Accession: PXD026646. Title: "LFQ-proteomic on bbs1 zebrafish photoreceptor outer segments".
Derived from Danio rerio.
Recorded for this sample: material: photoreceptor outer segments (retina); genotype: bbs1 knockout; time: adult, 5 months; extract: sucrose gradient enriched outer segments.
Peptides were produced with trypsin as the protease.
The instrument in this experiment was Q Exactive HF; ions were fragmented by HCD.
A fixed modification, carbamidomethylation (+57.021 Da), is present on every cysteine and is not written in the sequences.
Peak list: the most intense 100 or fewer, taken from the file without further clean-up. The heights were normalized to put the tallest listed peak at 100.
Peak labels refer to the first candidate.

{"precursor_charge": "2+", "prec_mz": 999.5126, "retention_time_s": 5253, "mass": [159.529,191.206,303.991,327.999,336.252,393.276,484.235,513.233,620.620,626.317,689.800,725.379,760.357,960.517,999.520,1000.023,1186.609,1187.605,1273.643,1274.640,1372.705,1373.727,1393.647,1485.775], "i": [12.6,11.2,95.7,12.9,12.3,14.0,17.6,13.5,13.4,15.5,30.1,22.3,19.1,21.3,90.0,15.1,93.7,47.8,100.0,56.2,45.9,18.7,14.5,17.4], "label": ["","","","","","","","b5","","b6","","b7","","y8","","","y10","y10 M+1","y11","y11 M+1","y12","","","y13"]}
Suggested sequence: GPTEQLVSPEPEVFEIAR
Estimated confidence: fairly confident
Could also be: none found
Elemental formula: C89H140N22O30 | Precursor error: +0.0 ppm | Bonds covered: 5 of 17 | Protein match: Protein phosphatase 1B (ppm1ba, Q68FN4) | Position in protein: 216-233 | Protein's organism: Danio rerio